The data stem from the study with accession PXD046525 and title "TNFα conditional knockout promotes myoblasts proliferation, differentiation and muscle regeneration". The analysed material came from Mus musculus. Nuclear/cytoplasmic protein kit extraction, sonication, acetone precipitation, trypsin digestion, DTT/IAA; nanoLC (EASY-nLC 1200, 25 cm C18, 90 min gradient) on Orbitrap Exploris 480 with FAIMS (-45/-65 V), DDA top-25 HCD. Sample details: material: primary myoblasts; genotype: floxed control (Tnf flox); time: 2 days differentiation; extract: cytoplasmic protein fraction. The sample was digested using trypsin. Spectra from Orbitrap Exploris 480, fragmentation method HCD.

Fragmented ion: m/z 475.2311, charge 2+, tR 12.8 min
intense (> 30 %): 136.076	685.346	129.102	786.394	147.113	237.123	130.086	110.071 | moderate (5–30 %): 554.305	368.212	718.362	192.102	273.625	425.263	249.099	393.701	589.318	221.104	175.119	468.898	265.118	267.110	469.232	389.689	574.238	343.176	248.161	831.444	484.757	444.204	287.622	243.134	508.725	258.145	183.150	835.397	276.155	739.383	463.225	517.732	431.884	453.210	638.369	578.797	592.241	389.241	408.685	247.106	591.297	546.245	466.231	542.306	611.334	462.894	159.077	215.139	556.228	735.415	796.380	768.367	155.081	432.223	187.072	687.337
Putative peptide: YTMEHIR
Confidence: 50%
Alternatives: YTMEHLR, 50%
Assignments (top candidate): 110.071: imm(H) | 136.076: imm(Y) | 175.119: y1+ | 237.123: a2+ | 247.106: b2-H2O+ | 265.118: b2+ | 343.176: y5++ | 393.701: y6++ | 425.263: y3+ | 466.231: precursor-H2O++ | 554.305: y4+ | 685.346: y5+ | 786.394: y6+